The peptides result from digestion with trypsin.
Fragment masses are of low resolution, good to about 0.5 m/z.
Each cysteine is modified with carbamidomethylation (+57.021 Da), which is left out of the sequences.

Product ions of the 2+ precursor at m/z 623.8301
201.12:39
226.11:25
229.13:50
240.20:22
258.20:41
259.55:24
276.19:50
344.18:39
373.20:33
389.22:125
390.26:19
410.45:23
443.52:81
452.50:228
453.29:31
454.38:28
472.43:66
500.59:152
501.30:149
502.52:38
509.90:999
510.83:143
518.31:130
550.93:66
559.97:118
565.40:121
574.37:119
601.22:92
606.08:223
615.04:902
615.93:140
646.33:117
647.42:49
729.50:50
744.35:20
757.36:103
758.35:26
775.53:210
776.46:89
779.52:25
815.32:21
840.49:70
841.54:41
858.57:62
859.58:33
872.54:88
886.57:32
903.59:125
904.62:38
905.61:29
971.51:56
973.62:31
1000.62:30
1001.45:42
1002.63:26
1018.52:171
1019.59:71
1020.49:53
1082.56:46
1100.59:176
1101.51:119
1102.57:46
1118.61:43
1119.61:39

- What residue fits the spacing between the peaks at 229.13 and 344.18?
  The interval measures 115.05 and matches aspartate (D), residue mass 115.03.

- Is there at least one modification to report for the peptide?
  Modifications to report: none.

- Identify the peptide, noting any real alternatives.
  VEDKEKELEK [almost certain]

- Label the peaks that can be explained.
  a2+ at 201.12 | b2+ at 229.13 | y2-H2O+ at 258.20 | y2+ at 276.19 | b3+ at 344.18 | y3+ at 389.22 | y3+ 13C at 390.26 | y7++ at 452.50 | y4-NH3+ at 501.30 | y8++ at 509.90 | y4+ at 518.31 | y9-H2O++ at 565.40 | y9++ at 574.37 | b5+ at 601.22 | p-H2O++ at 615.04 | y5+ at 646.33 | y5+ 13C at 647.42 | b6+ at 729.50 | y6-H2O+ at 757.36 | y6+ at 775.53 | y6+ 13C at 776.46 | b7-H2O+ at 840.49 | b7+ at 858.57 | b7+ 13C at 859.58 | y7-NH3+ at 886.57 | y7+ at 903.59 | y7+ 13C at 904.62 | b8+ at 971.51 | y8-H2O+ at 1000.62 | y8-NH3+ at 1001.45 | y8-NH3+ 13C at 1002.63 | y8+ at 1018.52 | y8+ 13C at 1019.59 | b9-H2O+ at 1082.56 | b9+ at 1100.59 | b9+ 13C at 1101.51

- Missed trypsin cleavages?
  The peptide has 2, after K4 and K6.

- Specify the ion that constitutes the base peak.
  The peak at m/z 509.90 comes from y8++, that is, the last 8 residues (DKEKELEK), charge 2+.

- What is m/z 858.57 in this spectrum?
  Peak at m/z 858.57, assigned b7+: the first 7 residues (VEDKEKE), charge 1+.